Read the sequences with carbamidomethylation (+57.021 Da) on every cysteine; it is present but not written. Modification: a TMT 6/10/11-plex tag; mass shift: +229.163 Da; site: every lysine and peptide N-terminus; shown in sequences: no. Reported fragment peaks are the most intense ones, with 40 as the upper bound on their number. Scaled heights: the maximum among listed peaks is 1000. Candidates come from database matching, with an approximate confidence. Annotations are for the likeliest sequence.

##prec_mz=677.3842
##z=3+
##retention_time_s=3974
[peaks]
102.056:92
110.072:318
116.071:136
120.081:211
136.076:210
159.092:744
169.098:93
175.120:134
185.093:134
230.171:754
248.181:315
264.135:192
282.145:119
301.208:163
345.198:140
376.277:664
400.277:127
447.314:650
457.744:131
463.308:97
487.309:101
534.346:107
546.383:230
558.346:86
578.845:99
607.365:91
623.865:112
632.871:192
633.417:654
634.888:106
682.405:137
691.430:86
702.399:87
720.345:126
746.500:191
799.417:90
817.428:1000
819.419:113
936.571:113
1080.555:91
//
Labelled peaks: 817.428 (b7), 230.171 (whole tag), 159.092 (imm W), 376.277 (y1), 633.417 (y4), 447.314 (y2), 546.383 (y3), 264.135 (int. PPS-H2O), 746.500 (y5), 301.208 (b1), 185.093 (int. PS), 400.277 (b2), 282.145 (int. PPS), 487.309 (b3), 1080.555 (b10-H2O), 607.365 (y9^2), 799.417 (b7-H2O), 702.399 (b6), 558.346 (b4)
Peptide: AVSAGSDPPSWISVAK
Estimated confidence: 0.99
Chemical formula: C86[13C]8H150N20[15N]2O27; Monoisotopic mass: 2029.1250 Da; Cleavages seen: 11 of 15; Order not shown by the fragments: G5-S6, P8-W11

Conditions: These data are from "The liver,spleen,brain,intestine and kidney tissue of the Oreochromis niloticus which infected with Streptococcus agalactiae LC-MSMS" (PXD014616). The sample is from Oreochromis niloticus niloticus. The sample: fraction: 5. The protein sample was treated with trypsin for digestion. For these measurements the instrument was Q Exactive and fragmentation was done by HCD.